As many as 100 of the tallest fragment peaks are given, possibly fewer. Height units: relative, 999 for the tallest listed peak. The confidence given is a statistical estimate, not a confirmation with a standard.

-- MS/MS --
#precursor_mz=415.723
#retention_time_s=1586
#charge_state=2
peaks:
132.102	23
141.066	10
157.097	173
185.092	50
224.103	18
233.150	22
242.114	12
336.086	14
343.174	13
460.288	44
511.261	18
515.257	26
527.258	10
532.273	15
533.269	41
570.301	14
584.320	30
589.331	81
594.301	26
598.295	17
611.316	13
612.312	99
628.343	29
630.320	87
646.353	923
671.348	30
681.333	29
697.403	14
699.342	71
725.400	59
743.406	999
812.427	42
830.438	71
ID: SPGERATL
P(correct): 0.99
PTMs: none
Formula: C34H59N11O13
Backbone bonds with an ion: 7 of 7
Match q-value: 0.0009
Matched peaks:
ion	m/z
y1	132.102
a2	157.097
b2	185.092
b3-H2O	224.103
y2	233.150
b3	242.114
int(GER)	343.174
y4	460.288
int(PGERA)	511.261
b5	527.258
a6	570.301
y5	589.331
b6	598.295
int(PGERAT)	612.312
y6-H2O	628.343
y6	646.353
a7	671.348
b7-H2O	681.333
b7	699.342
y7-H2O	725.400
y7	743.406
precursor	830.438

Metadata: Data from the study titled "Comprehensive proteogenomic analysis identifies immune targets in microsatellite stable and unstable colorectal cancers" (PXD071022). organism=Homo sapiens. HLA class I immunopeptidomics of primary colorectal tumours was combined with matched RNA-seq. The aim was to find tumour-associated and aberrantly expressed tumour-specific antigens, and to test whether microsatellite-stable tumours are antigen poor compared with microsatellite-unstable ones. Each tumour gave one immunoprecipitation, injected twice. Experimental condition: material: primary tumor tissue (colon); clinical group: colorectal adenocarcinoma; extract: HLA class I peptides (W6/32 immunoprecipitation). The peptides went into the measurement without being digested by a protease. Measurements were performed with Orbitrap Ascend as the instrument.